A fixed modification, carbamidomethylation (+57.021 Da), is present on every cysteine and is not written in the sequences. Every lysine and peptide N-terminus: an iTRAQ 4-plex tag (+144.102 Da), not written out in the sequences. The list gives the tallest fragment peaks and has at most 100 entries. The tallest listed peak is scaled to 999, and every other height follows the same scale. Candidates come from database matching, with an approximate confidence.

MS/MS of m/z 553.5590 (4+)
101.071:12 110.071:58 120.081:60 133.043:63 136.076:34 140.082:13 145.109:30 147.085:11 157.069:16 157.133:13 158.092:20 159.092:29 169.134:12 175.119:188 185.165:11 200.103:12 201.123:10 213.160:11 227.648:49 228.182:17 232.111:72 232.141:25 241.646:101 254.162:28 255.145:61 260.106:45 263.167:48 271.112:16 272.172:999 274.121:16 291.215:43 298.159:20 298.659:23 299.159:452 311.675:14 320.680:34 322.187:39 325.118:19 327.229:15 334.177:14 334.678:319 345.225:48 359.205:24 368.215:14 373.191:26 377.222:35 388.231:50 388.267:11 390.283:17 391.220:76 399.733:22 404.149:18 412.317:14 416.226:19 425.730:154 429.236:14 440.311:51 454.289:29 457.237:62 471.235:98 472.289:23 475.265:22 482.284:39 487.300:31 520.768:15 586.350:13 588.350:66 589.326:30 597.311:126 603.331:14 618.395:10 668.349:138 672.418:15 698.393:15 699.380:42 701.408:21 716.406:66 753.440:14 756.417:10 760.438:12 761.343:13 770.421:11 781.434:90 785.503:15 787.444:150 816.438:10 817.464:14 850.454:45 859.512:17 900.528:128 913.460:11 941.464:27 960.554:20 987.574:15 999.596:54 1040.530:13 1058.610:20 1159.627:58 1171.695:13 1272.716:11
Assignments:
| m/z | ion |
|---|---|
| 101.071 | immonium Q |
| 110.071 | immonium H |
| 133.043 | immonium C(cam) |
| 145.109 | intact tag |
| 158.092 | y1-17 |
| 175.119 | y1 |
| 185.165 | int VL-28 |
| 200.103 | int AQ |
| 201.123 | int TV |
| 213.160 | int VL |
| 232.111 | int CV-28 |
| 232.141 | b1 |
| 241.646 | b3^2 |
| 254.162 | y2-18 |
| 255.145 | y2-17 |
| 260.106 | int CV |
| 272.172 | y2 |
| 274.121 | int LC |
| 299.159 | b4^2 |
| 334.678 | b5^2 |
| 345.225 | b2 |
| 373.191 | int LCV |
| 388.231 | int KD |
| 391.220 | b6^2 |
| 454.289 | a3 |
| 471.235 | b7^2 |
| 482.284 | b3 |
| 487.300 | int VKD |
| 520.768 | b8^2 |
| 586.350 | y9^2 |
| 588.350 | int TVKD |
| 597.311 | b4 |
| 668.349 | b5 |
| 753.440 | a6 |
| 781.434 | b6 |
| 859.512 | y6 |
| 941.464 | b7 |
| 987.574 | y7 |
| 1040.530 | b8 |
| 1058.610 | y8 |
| 1171.695 | y9 |
Possible identities:
1. SLHDALCVLAQTVKDPR (prob. 0.99)
Modifications: only the fixed ones
Molecular formula: C90[13C]6H163N27[15N]2O28S
Monoisotopic mass: 2210.2085 Da
Error: -0.7 ppm
Bond coverage: 13 of 16
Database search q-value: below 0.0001
Source protein: T-complex protein 1 subunit beta (Cct2, P80314)
Protein's organism: Mus musculus
Precursor neutral mass: 2210.207 Da

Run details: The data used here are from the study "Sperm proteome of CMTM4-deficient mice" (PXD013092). Source organism: Mus musculus. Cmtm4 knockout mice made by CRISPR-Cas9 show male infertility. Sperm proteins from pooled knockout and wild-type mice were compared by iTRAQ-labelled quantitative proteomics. Conditions of this sample: material: sperm; itraq mix: Cmtm4 knockout and wild type. Digestion protease: trypsin. Measurements were performed with Q Exactive as the instrument.